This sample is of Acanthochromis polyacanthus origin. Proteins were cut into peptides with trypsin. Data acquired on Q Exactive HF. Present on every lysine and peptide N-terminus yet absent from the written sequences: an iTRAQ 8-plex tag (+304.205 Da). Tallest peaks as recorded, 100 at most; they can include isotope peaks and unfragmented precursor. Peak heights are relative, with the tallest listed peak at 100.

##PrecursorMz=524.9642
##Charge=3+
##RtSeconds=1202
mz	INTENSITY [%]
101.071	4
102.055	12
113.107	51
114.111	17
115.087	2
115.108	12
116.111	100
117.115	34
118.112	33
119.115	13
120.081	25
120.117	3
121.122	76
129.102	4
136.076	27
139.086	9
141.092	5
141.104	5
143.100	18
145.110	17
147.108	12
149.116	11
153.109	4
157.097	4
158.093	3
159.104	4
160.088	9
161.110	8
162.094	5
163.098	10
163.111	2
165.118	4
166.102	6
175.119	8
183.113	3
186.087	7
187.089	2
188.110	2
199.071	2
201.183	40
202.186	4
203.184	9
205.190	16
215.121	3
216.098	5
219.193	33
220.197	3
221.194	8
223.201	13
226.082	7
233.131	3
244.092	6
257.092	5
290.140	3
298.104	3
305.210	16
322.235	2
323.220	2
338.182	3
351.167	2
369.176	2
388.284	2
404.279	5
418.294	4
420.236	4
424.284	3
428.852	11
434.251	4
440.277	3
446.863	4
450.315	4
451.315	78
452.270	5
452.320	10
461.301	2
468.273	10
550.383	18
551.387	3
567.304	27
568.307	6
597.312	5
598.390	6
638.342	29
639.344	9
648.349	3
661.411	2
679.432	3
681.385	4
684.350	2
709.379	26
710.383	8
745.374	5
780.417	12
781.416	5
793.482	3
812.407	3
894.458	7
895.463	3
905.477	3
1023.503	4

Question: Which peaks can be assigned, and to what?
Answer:
mz,ion
451.315,y1+ +K
550.383,y2+ +V
679.432,y3+ +E
468.273,y6++ +AAN
567.304,b2+ +FD
638.342,b3+ +A
709.379,b4+ +A
780.417,b5+ +A
894.458,b6+ +N
1023.503,b7+ +E
661.411,y3-H2O+
424.284,a1+
681.385,a4+
102.055,imm. E
305.210,whole tag
113.107,reporter ion
114.111,reporter ion
115.108,reporter ion
116.111,reporter ion
117.115,reporter ion
118.112,reporter ion
119.115,reporter ion
120.117,reporter ion
121.122,reporter ion
452.320,y1+ 13C
551.387,y2+ 13C
568.307,b2+ 13C
639.344,b3+ 13C
710.383,b4+ 13C
781.416,b5+ 13C
895.463,b6+ 13C

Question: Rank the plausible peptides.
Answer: FDAAANEVK
Match confidence: 0.99

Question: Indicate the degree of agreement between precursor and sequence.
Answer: With a calculated m/z of 524.9662, the error comes to -3.9 ppm.